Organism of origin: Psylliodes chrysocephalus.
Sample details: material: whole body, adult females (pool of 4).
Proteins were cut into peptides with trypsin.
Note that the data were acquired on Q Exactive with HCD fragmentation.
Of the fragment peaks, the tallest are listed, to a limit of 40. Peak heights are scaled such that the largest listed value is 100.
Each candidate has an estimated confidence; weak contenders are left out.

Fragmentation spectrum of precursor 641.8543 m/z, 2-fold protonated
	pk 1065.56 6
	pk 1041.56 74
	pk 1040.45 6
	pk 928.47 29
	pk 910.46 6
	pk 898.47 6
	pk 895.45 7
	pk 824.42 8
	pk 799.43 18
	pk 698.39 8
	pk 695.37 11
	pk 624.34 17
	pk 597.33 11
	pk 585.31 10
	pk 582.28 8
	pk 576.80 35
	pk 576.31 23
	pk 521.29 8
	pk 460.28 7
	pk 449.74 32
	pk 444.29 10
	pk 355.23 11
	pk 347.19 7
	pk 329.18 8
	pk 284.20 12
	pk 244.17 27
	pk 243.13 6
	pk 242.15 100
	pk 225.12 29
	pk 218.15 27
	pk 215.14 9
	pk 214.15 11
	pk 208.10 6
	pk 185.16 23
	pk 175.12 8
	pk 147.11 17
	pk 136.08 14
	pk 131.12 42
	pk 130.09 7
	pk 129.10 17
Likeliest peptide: IQLETTHIEAK
Reliability: 0.99
PTMs: none
Calculated mass: 1281.6929 Da
Neutral mass: 1281.694 Da
Stretches of unproven order: none
Ions assigned:
y1: 147.11
y2: 218.15
y3: 347.19
y4: 460.28
y5: 597.33
y6: 698.39
y7: 799.43
y8: 928.47
y9: 1041.56
y9(2+): 521.29
y10(2+): 585.31
b2: 242.15
b3: 355.23
b9: 1065.56
y1-H2O: 129.10
y1-NH3: 130.09
y3-H2O: 329.18
y8-H2O: 910.46
y10-H2O(2+): 576.31
y10-NH3(2+): 576.80
b2-NH3: 225.12
a2: 214.15